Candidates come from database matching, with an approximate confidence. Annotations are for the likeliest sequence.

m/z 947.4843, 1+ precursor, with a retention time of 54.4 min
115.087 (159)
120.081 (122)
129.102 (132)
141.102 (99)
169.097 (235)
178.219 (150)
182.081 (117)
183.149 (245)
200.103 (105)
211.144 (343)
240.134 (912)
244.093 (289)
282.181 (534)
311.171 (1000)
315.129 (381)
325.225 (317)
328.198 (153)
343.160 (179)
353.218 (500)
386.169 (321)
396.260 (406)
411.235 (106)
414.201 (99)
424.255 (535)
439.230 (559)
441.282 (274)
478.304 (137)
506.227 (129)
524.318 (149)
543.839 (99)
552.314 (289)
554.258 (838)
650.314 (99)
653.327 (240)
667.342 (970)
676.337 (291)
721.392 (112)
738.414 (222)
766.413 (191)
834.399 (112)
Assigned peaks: 182.08 (y1+), 834.40 (y8+), 211.14 (b2+), 282.18 (b3+), 353.22 (b4+), 424.26 (b5+), 552.31 (b6+), 667.34 (b7+), 766.41 (b8+), 506.23 (y4-H2O+), 650.31 (b7-NH3+), 183.15 (a2+), 325.23 (a4+), 396.26 (a5+), 524.32 (a6+), 738.41 (a8+), 240.13 (int(PAA)), 311.17 (int(PAAA)), 315.13 (int(AQD)), 343.16 (int(QDV)), 386.17 (int(AAQD)), 414.20 (int(AQDV)), 439.23 (int(PAAAQ)), 554.26 (int(PAAAQD))
Best match: LPAAAQDVY (very high, 99%)
Theoretical neutral mass: 946.4760 Da; Matched intensity: 78%; Backbone bonds with an ion: 8 of 8; From protein: Dolichyl-diphosphooligosaccharide--protein glycosyltransferase subunit 1 (RPN1, P04843); Residues: 284-292; Precursor neutral mass: 946.477 Da

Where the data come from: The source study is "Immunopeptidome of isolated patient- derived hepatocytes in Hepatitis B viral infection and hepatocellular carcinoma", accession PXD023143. Biological source: Homo sapiens. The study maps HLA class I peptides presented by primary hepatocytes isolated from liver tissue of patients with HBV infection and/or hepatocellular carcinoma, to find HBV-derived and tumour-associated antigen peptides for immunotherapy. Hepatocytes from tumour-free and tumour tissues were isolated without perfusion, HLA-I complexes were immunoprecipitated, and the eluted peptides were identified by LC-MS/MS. Conditions of this sample: extract: HLA-I bound peptides (immunoprecipitation). The spectra come from peptides that were not subjected to protease digestion. Peptides were fragmented with HCD and the spectra were recorded on Orbitrap Fusion Lumos.